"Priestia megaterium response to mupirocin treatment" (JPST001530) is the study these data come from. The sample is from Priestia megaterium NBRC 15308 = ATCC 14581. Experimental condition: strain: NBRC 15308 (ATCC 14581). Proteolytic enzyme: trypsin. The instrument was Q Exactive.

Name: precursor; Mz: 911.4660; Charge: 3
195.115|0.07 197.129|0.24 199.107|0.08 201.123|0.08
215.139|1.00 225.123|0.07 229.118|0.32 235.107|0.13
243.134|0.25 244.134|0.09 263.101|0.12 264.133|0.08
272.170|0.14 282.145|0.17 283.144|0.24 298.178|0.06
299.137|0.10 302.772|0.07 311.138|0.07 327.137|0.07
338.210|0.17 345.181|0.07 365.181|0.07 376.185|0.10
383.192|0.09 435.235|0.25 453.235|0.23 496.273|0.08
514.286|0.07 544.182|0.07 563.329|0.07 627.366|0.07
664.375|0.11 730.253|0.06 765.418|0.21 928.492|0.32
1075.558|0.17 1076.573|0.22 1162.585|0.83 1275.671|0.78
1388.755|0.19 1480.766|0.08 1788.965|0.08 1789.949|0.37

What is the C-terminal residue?
Arginine (R).

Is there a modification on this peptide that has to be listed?
No modifications to list.

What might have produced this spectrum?
EILDFYYPTTTLLSFYTTKYPR
How sure: very high

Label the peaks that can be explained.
{"y2": 272.17, "y3": 435.24, "y4": 563.33, "y5": 664.38, "y6": 765.42, "y7": 928.49, "y8": 1075.56, "y9": 1162.59, "y10": 1275.67, "y11": 1388.76, "y15": 1788.97, "b2": 243.13, "b2-18": 225.12, "b3-18": 338.21, "b4-18": 453.24, "a2": 215.14, "int. PT": 199.11, "int. LS": 201.12, "int. LD": 229.12, "int. SF": 235.11, "int. DF": 263.10, "int. FY-28": 283.14, "int. FY": 311.14, "int. LDF": 376.19, "int. PTTTL": 514.29, "int. PTTTLL": 627.37}

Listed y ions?
y2, y3, y4, y5, y6, y7, y8, y9, y10, y11 and y15.